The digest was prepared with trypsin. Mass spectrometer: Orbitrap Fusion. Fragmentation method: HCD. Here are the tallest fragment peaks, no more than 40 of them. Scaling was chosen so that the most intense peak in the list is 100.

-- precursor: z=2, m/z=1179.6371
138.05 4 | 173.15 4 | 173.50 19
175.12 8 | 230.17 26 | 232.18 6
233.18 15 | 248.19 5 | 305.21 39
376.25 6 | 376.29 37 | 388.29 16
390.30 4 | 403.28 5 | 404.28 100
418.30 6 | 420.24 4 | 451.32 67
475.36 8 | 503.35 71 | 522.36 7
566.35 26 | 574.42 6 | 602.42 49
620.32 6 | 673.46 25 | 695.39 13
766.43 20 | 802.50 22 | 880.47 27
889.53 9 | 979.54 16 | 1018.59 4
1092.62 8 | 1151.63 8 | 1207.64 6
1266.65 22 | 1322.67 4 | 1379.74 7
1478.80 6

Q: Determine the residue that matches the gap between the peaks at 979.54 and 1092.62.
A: With a residue mass of 113.08, leucine or isoleucine (L/I) matches the gap of 113.08.

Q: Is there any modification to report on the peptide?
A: Yep: a TMTpro tag on the N-terminus and a TMTpro tag on K16.

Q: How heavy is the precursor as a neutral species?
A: Subtract 1.00728 from the m/z and multiply the result by 2: 2357.260 Da.

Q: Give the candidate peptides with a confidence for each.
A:
* (tmtpro)-VVVAESFDDIVNAEDK(tmtpro)	firm

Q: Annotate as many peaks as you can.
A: b1 = 404.28, b2 = 503.35, y1 = 451.32, b3 = 602.42, tag ion = 305.21, a1 = 376.29, y5 = 880.47, y2 = 566.35, b4 = 673.46, b9 = 1266.65, b5 = 802.50, y4 = 766.43, y6 = 979.54, y3 = 695.39, b6 = 889.53, b8 = 1151.63, y7 = 1092.62, a2 = 475.36, b10 = 1379.74, b11 = 1478.80, a3 = 574.42, y8 = 1207.64, y9 = 1322.67, b7-H2O = 1018.59

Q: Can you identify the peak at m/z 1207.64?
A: Assignment for m/z 1207.64: y8, i.e. the last 8 residues (DIVNAEDK), charge 1+.

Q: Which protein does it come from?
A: Protein disulfide-isomerase A3 (Pdia3, P11598), residues 380 to 395.